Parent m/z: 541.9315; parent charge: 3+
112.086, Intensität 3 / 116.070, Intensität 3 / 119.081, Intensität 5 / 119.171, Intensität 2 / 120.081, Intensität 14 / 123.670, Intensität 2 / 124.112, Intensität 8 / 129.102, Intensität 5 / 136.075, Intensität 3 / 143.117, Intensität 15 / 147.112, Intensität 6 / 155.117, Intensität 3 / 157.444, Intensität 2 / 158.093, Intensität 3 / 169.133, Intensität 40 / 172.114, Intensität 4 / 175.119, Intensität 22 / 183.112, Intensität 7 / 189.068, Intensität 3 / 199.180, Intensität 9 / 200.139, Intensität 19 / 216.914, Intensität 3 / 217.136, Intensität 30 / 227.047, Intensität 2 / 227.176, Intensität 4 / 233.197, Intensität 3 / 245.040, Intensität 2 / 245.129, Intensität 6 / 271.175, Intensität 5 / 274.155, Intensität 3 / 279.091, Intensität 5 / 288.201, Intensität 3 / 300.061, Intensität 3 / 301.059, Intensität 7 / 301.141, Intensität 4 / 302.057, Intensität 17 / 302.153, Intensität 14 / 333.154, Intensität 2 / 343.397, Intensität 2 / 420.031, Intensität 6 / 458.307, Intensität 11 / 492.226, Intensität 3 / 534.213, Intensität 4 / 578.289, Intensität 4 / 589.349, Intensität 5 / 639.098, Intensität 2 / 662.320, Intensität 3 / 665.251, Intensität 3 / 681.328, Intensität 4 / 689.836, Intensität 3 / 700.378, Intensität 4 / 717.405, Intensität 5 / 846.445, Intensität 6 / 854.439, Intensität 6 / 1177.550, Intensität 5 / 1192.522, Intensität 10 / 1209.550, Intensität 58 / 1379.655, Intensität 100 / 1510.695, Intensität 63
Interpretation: IMGIPEDEQMGLLR plus a sodium ion in place of a proton (+21.982 Da), site not determined
Estimated probability: 0.90
Assigned peaks:
* 175.119 = y1
* 288.201 = y2
* 458.307 = y4
* 589.349 = y5
* 717.405 = y6
* 846.445 = y7
* 492.226 = y8++
* 1209.550 = y10
* 1379.655 = y12
* 1510.695 = y13
* 245.129 = b2
* 302.153 = b3
* 158.093 = y1-NH3
* 271.175 = y2-NH3
* 700.378 = y6-NH3
* 1192.522 = y10-NH3
* 681.328 = y12-H2O++
* 217.136 = a2
* 274.155 = a3
* 189.068 = int MG
* 199.180 = int LL-CO
* 227.176 = int LL
* 112.086 = imm R-NH3

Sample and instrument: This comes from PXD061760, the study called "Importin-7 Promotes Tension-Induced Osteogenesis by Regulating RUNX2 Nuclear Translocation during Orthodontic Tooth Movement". The origin of the sample is Rattus norvegicus. Experimental condition: material: bone marrow mesenchymal stem cells (lysate); pull-down: anti-IPO7 antibody; extract: immunoprecipitate. The proteins underwent trypsin digestion. Spectra were acquired on Q Exactive. Fragment peaks have been charge-reduced to 1+ wherever their charge could be determined.